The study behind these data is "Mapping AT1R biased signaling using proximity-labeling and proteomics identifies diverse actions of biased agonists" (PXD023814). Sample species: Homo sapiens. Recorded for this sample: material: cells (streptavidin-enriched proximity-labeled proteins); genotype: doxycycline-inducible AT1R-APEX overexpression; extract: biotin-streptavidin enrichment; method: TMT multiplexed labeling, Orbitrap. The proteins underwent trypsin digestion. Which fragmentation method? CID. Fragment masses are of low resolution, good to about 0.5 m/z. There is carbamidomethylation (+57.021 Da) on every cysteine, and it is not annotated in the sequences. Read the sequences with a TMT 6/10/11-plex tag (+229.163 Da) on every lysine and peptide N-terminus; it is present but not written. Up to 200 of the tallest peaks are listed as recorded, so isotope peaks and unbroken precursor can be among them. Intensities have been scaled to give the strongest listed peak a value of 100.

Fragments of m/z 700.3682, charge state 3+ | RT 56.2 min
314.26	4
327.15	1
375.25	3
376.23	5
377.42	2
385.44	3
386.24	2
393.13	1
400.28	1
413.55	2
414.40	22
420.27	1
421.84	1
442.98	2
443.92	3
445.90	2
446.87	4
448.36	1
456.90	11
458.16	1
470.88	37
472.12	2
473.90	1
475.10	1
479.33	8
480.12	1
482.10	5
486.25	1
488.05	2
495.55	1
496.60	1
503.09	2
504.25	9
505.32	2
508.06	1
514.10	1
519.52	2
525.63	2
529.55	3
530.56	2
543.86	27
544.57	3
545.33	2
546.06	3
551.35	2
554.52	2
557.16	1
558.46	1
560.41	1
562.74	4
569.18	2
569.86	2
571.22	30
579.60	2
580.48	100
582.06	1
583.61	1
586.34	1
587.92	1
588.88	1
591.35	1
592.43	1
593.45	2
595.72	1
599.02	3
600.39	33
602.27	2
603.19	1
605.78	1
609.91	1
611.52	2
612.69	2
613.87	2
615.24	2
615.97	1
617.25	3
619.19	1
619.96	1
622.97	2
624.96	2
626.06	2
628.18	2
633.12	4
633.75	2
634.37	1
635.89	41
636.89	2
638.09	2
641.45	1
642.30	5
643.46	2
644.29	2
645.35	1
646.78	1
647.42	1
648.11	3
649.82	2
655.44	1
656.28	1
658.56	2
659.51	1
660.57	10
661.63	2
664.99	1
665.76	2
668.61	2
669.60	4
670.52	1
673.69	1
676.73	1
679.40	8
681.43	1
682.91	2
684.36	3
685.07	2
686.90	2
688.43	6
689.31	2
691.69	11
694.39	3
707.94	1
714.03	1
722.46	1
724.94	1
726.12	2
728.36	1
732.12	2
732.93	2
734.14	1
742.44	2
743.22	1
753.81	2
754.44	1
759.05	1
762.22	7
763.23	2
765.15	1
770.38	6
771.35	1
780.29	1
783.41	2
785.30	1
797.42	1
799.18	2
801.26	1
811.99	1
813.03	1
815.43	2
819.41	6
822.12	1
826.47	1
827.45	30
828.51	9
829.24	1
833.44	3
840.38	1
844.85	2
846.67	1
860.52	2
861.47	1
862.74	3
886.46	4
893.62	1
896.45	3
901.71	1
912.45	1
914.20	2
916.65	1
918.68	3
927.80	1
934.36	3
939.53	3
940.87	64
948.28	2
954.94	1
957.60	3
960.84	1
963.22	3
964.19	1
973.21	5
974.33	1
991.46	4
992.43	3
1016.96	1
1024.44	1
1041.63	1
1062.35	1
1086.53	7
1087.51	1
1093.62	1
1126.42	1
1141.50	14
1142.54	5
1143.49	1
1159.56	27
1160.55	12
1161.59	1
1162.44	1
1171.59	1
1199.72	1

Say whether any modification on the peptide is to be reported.
No, none.

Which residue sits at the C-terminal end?
Arginine [R].

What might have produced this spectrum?
WLLQGIPAGTAEEEEAR
Confidence in the match: firm

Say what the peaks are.
375.25 = y3; 414.40 = b5++; 470.88 = b6++; 504.25 = y4; 505.32 = y4 13C; 571.22 = y11-H2O++; 580.48 = y11++; 633.12 = y5; 642.30 = b3; 643.46 = b3 13C; 660.57 = b11-H2O++; 762.22 = y6; 763.23 = y6 13C; 770.38 = b4; 771.35 = b4 13C; 827.45 = b5; 828.51 = b5 13C; 934.36 = y8; 991.46 = y9; 992.43 = y9 13C; 1141.50 = y11-H2O; 1142.54 = y11-H2O 13C; 1159.56 = y11; 1160.55 = y11 13C

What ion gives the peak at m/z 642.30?
Identity of m/z 642.30: b3 - the first 3 residues (WLL), charge 1+.

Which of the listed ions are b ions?
b3, b4, b5 and b6.

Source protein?
PALM2-AKAP2 fusion protein (PALM2AKAP2, Q9Y2D5), residues 50 to 66.

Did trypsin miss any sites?
There are none.